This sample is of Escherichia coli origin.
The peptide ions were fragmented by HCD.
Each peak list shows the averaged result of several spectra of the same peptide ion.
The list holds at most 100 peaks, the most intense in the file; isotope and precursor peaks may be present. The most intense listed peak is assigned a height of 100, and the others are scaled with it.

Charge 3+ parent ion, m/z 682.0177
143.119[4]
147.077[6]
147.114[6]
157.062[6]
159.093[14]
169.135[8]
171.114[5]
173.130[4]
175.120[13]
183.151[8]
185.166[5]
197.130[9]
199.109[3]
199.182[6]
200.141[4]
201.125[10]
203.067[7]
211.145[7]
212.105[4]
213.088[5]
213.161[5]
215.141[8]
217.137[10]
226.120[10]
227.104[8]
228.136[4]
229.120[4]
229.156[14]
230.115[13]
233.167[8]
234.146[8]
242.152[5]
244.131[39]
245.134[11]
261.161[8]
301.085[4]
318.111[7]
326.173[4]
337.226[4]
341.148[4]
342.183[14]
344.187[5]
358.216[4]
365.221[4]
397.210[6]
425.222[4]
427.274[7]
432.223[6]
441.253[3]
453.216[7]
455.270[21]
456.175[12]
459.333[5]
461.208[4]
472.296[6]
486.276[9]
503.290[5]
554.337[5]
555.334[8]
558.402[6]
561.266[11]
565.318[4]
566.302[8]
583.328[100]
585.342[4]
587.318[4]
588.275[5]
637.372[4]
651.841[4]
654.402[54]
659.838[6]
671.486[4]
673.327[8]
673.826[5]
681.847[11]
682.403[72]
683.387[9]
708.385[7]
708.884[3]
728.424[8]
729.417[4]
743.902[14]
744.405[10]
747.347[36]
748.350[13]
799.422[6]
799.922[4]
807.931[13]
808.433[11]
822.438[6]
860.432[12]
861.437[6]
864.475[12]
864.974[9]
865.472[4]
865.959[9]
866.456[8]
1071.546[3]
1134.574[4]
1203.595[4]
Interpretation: FLLELPQDDLIWEQER
Confidence: fairly confident
Modified residues: none
Chemical formula: C94H142N22O29
Calculated monoisotopic mass: 2043.0313 Da
Bonds covered: 8 of 15
Order not fixed by the main ion series: F1-L2, L3-E4, L5-D9, Q14-E15
Peak identities:
747.347  y5
159.093  imm(W)
748.350  y5 M+1
175.120  y1
860.432  y6
561.266  y4
233.167  a2
261.161  b2
432.223  y3
861.437  y6 M+1
503.290  b4
1071.546  b9